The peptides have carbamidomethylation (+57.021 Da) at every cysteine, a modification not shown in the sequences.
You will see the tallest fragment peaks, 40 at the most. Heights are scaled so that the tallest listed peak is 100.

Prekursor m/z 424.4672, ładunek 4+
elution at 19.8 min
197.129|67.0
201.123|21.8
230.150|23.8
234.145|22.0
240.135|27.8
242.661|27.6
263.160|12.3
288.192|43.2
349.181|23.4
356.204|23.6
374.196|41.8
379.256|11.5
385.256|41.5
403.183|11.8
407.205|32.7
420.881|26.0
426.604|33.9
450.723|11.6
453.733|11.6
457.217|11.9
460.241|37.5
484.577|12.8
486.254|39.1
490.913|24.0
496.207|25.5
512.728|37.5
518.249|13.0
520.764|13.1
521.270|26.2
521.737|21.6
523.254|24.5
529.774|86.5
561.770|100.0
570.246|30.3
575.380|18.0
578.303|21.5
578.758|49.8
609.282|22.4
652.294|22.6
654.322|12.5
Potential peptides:
1. TKTEISEM[Oxidation]NRNISR (confidence 90%)
Modifications: oxidation on M8
Molecular formula: C67H119N23O26S
Calculated monoisotopic mass: 1693.8417 Da
Error: -1.2 ppm
Intensity explained: 29%
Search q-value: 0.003
Protein match: Keratin, type II cytoskeletal 8 (KRT8, P05787)
Location: 303-316
Protein's organism: Homo sapiens
Precursor neutral mass: 1693.840 Da
Residues whose order the peaks leave open: T1-K2, T3-E4, M8-R14
Peaks accounted for:
mz,ion
453.733,y7++
518.249,y8++ +E
561.770,y9++ +S
230.150,b2 +TK
460.241,b4 +TE
486.254,y8-CH4SO++
529.774,y9-CH4SO++
652.294,b11-NH3++

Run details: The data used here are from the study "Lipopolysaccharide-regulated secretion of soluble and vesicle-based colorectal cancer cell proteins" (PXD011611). Source organism: Homo sapiens. The sample: health: colorectal cancer. Proteolysis: trypsin. Instrument: Q Exactive (fragmentation by HCD).